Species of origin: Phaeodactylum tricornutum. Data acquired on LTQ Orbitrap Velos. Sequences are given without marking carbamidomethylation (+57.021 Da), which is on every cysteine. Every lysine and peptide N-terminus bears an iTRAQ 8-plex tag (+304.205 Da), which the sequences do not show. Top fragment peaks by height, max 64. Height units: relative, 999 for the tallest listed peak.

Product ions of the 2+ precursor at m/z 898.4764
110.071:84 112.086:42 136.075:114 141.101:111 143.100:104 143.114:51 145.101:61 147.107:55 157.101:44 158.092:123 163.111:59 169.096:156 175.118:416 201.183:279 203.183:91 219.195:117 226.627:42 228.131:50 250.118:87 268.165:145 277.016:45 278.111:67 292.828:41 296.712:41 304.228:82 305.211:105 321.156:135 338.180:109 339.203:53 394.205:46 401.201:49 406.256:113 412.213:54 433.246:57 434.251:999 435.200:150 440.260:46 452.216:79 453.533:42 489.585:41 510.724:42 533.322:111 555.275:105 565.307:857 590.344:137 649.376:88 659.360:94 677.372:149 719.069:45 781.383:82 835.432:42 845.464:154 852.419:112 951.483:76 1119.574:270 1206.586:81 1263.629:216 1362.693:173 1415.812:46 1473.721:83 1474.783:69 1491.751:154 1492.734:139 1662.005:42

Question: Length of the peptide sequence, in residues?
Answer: Residues: 14.

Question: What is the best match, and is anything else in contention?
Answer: EVGSPAVATDINYR
Match confidence: 99%
Runners-up: nothing close

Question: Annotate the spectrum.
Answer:
112.086	immonium R-17
136.075	immonium Y
141.101	int PA-28
158.092	y1-17
169.096	int PA
175.118	y1
228.131	int IN
250.118	int NY-28
268.165	int PAV
278.111	int NY
305.211	intact tag
321.156	y2-17
338.180	y2
339.203	int PAVA
401.201	int ATDI
406.256	a1
434.251	b1
435.200	y3-17
452.216	y3
533.322	b2
555.275	int PAVATD
565.307	y4
590.344	b3
649.376	a4
659.360	b4-18
677.372	b4
781.383	y6
845.464	b6
852.419	y7
951.483	y8
1119.574	y10
1263.629	y12
1362.693	y13

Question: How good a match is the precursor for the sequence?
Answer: Theoretical m/z 898.4782; mass error -2.0 ppm.